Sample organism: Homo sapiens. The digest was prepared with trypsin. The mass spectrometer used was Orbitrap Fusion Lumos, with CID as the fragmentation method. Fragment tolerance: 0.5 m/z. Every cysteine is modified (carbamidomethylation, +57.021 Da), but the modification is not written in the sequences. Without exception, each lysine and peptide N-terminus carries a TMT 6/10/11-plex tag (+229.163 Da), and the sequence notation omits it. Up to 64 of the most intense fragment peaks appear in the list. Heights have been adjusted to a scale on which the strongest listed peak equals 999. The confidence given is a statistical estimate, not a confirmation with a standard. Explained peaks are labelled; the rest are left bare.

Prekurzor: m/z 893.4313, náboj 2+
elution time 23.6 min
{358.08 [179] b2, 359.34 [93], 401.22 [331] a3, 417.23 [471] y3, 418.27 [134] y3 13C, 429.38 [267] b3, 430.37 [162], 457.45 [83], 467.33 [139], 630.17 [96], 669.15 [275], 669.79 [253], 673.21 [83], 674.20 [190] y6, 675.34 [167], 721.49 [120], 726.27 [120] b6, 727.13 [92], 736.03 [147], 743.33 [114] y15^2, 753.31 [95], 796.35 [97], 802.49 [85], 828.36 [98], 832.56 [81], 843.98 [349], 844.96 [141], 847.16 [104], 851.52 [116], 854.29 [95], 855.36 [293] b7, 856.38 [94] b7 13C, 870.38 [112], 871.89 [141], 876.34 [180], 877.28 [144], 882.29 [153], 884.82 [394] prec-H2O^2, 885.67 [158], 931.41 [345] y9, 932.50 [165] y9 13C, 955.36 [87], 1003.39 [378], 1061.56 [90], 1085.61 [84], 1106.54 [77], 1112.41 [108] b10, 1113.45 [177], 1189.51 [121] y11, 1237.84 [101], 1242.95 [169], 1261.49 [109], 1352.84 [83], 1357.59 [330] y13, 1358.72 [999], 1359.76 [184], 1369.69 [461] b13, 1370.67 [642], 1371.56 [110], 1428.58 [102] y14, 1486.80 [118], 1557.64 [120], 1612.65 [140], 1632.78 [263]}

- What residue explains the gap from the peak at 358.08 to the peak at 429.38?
  Between the peaks lies a gap of 71.30, matching alanine (A), for which the residue mass is 71.04.

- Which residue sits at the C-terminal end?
  Arginine, written R.

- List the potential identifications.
  1. AGAPAEEGAEAADNQR: high